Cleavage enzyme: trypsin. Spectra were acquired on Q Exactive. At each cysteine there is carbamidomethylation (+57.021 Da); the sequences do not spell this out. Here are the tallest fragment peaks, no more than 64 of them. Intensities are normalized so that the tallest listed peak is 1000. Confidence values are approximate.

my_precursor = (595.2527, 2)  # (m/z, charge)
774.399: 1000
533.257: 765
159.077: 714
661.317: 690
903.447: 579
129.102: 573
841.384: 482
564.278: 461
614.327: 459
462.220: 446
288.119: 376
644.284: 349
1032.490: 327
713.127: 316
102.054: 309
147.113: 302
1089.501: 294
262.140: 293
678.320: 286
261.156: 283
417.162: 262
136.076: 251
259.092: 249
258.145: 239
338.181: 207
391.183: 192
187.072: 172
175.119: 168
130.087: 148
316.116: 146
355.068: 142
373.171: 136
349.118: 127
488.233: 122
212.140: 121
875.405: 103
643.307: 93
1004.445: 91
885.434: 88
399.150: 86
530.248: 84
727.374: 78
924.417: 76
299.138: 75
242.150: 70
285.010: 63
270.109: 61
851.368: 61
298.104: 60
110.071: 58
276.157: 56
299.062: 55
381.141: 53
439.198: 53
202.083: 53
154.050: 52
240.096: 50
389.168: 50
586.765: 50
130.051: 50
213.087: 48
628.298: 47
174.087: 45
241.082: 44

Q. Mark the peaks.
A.
175.119: y1
338.181: y2
564.278: y4
678.320: y5
841.384: y6
202.083: b2
349.118: b3
924.417: y7-CH4SO
174.087: a2
102.054: imm. E
136.076: imm. Y

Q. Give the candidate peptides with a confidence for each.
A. NSM[+15.9949]YNPEYR
Confidence: 0.99
Likely interfering peptide: TGEELQAAEDK [z=2] - y1 147.113, b2 159.077, y2 262.140, b3 288.119, y3 391.183, b4 417.162, y4 462.220, b5 530.248, y5 533.257, y6 661.317, y7 774.399, y8 903.447, y9 1032.490, y10 1089.501